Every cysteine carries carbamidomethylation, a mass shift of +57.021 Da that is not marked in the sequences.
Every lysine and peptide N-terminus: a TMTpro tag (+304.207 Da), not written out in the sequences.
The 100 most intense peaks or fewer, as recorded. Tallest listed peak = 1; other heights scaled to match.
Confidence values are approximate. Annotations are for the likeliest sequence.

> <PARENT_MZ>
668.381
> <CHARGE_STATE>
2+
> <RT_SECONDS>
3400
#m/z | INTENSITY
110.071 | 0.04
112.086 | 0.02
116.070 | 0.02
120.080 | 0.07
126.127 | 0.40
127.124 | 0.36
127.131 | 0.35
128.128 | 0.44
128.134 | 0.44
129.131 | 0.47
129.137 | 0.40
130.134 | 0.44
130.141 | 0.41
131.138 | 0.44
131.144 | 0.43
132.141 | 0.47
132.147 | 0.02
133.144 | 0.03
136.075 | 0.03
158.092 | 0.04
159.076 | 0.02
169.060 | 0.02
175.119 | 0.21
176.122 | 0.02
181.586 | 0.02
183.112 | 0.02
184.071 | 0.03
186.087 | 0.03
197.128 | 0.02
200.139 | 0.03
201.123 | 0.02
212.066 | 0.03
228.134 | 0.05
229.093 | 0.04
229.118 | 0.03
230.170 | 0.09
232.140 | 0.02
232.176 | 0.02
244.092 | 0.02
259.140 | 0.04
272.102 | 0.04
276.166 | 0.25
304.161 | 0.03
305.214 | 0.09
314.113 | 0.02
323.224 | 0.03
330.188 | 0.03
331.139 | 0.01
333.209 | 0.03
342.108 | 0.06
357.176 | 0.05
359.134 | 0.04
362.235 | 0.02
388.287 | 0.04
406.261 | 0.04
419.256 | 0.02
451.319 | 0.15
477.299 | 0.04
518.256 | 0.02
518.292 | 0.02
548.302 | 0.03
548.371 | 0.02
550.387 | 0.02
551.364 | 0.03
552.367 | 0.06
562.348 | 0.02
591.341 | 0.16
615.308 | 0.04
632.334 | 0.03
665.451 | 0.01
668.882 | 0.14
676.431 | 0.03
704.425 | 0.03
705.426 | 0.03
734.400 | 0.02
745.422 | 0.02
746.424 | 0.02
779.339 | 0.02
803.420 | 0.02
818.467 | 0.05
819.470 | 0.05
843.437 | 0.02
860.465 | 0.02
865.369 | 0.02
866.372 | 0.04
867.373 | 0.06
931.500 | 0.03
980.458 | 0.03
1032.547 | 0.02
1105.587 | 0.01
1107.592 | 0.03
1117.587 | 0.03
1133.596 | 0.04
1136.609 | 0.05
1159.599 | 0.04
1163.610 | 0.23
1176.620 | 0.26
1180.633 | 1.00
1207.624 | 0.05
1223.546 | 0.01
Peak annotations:
tag reporter 132.141
tag reporter 129.131
tag reporter 128.134
tag reporter 130.134
tag reporter 128.128
tag reporter 131.138
tag reporter 131.144
tag reporter 130.141
tag reporter 129.137
tag reporter 126.127
tag reporter 127.124
tag reporter 127.131
y2 276.166
y1 175.119
b3 591.341
whole tag 305.214
b5 818.467
b1 406.261
y2-NH3 259.140
y5-NH3 615.308
y1-NH3 158.092
b2 477.299
a4 676.431
b4 704.425
tag reporter 133.144
y5 632.334
y4 518.292
Imm-R-NH3 112.086
y1 iso1 176.122
tag reporter 132.147
y6 745.422
Best match: TANINLETR [0.99]
Elemental formula: C50[13C]7H99N15[15N]2O19
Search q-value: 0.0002
Protein: Cleavage and polyadenylation specificity factor subunit 3 (Cpsf3, Q9QXK7)
Neutral mass: 1334.747 Da

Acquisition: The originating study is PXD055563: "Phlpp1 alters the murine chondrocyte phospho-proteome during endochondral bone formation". The biological material was derived from Mus musculus. Conditions of this sample: material: chondrocytes; extract: total protein (unenriched); fraction: 11. Proteins were cut into peptides with trypsin. Instrument | Orbitrap Fusion Lumos.